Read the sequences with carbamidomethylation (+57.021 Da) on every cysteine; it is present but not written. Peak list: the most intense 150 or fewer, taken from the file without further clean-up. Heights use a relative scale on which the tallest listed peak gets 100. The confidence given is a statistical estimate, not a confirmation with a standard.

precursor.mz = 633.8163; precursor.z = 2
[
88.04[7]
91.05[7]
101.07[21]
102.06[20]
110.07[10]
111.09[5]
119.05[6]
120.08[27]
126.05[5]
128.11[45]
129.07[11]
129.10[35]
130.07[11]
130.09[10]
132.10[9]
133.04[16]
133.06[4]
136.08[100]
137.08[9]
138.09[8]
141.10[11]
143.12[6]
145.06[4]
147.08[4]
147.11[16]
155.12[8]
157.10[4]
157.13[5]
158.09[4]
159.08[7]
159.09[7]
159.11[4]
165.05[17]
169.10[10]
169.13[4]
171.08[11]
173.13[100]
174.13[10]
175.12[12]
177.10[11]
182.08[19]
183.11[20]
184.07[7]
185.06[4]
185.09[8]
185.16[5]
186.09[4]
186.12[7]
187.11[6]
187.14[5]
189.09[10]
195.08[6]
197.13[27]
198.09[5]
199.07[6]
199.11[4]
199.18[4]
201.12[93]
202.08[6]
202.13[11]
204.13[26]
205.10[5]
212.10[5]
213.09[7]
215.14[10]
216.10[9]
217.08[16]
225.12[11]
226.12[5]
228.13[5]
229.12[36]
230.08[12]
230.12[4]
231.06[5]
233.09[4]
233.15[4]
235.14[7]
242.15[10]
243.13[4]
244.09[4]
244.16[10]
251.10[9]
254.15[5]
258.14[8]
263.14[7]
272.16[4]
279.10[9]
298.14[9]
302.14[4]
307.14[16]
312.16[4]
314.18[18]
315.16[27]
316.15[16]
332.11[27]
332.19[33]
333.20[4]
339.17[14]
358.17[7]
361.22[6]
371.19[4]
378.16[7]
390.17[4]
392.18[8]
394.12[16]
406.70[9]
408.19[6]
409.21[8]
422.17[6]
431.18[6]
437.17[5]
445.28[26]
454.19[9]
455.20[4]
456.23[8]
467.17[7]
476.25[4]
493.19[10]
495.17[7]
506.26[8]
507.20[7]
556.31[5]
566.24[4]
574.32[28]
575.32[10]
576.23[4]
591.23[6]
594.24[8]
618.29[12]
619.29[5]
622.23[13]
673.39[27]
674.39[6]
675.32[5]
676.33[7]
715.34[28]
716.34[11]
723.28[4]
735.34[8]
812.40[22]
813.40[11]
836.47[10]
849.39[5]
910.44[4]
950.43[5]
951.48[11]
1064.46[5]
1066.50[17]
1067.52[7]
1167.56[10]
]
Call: VTDDYVEIQGK, 0.99
Modifications: none
Chemical formula: C55H87N13O21
Calculated monoisotopic mass: 1265.6139 Da
From protein: Alpha-crystallin A chain isoform X1 (cryaa, A0AC58J9L9)
Location: 90-100
Organism: Danio rerio
Matched peaks:
m/z 173.13: a_2
m/z 136.08: Imm-Y
m/z 201.12: b_2
m/z 129.10: y_1-18
m/z 332.19: y_3
m/z 574.32: y_5
m/z 673.39: y_6
m/z 332.11: internal TDD
m/z 315.16: y_3-17
m/z 445.28: y_4
m/z 204.13: y_2
m/z 101.07: Imm-Q
m/z 102.06: Imm-E
m/z 183.11: b_2-18
m/z 314.18: y_3-18
m/z 1066.50: y_9
m/z 147.11: y_1
m/z 316.15: b_3
m/z 394.12: internal DDY
m/z 202.13: b_2+i
m/z 951.48: y_8
m/z 493.19: internal DDYV
m/z 130.09: y_1-17
m/z 1167.56: y_10
m/z 174.13: a_2+i
m/z 575.32: y_5+i
m/z 298.14: b_3-18
m/z 137.08: Imm-Y+i
m/z 594.24: b_5
m/z 392.18: internal YVE
m/z 186.12: y_2-18
m/z 507.20: internal DYVE
m/z 378.16: internal DYV
m/z 88.04: Imm-D
m/z 495.17: internal TDDY
m/z 431.18: b_4
m/z 187.11: y_2-17
m/z 674.39: y_6+i
m/z 556.31: y_5-18
m/z 576.23: b_5-18
m/z 371.19: internal EIQ
m/z 476.25: y_8(2+)
m/z 566.24: a_5
m/z 333.20: y_3+i

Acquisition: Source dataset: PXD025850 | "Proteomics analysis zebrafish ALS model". The sample material stems from Danio rerio. Sample conditions: material: whole larvae; time: 6 days post fertilization. The proteins were cleaved with trypsin. For these measurements the instrument was Q Exactive.